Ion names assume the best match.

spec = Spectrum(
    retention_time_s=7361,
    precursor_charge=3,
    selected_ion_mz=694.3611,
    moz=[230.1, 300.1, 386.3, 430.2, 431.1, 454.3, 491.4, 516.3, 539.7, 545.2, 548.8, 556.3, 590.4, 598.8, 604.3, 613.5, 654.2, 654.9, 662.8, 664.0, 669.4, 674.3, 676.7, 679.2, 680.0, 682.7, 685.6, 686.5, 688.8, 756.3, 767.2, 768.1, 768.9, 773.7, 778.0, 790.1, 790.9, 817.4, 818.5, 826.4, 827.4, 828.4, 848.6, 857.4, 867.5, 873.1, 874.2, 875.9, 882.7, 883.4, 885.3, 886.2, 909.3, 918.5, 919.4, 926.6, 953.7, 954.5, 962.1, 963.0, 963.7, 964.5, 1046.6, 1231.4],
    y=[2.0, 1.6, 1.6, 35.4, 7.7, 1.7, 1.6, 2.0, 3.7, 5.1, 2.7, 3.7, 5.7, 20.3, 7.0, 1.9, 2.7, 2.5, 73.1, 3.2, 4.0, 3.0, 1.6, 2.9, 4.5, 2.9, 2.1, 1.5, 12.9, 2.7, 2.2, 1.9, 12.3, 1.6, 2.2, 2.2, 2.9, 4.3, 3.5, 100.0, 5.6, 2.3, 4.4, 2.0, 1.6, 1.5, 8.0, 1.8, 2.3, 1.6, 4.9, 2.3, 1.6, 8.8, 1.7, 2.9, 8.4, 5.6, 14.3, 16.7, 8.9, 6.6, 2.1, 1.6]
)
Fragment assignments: none
Interpretation: unassigned
Neutral mass: 2080.061 Da

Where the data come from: Species listed for the study: Homo sapiens and Mus musculus. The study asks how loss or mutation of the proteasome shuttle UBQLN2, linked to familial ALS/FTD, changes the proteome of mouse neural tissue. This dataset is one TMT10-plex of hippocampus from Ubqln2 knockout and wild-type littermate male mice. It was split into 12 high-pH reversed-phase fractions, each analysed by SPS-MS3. Conditions of this sample: material: hippocampus; tmt channels: Ubqln2 knockout and wild type littermates mixed; method: TMT10-plex SPS-MS3, Orbitrap Fusion; fraction: 9. Proteolysis was carried out with trypsin. Ion dissociation was performed by CID. Fragment masses are of low resolution, good to about 0.5 m/z.